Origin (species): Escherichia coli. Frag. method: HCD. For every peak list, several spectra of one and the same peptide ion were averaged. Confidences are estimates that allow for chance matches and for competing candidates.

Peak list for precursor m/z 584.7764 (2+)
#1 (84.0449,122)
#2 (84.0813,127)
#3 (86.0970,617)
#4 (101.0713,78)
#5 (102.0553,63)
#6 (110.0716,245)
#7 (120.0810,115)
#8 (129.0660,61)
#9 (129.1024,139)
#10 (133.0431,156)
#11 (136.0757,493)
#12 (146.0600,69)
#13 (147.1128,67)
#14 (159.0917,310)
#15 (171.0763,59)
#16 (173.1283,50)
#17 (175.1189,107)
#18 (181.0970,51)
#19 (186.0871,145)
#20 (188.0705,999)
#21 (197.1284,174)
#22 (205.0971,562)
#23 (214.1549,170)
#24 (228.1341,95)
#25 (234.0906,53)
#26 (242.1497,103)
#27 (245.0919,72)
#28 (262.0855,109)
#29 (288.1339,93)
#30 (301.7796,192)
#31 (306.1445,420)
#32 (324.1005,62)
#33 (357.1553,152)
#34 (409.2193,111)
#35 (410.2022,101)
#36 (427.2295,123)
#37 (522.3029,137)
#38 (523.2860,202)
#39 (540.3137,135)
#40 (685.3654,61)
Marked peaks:
86.0970 L/I immonium
205.0971 y(1)
136.0757 Y immonium
306.1445 y(2)
159.0917 W immonium
523.2860 b(5)-NH3
214.1549 a(2)
133.0431 C(cam) immonium
186.0871 int(AN)
522.3029 b(5)-H2O
540.3137 b(5)
427.2295 b(4)
84.0449 Q-NH3 immonium
409.2193 b(4)-H2O
262.0855 int(C[Carbamidomethyl]T)
242.1497 b(2)
410.2022 b(4)-NH3
228.1341 int(NI)
288.1339 y(2)-H2O
101.0713 a(1)
324.1005 int(YC[Carbamidomethyl])
685.3654 b(6)-H2O
234.0906 int(C[Carbamidomethyl]T-CO)
Matches:
1) QIANIYC[Carbamidomethyl]TW [secure, 99%]
PTMs: carbamidomethylation on C7 | Share of listed intensity explained: 62% | Backbone bonds with an ion: 5 of 8 | Source protein: Enterobactin synthase component F (entF, P11454) | Location: 152-160 | Protein's organism: Escherichia coli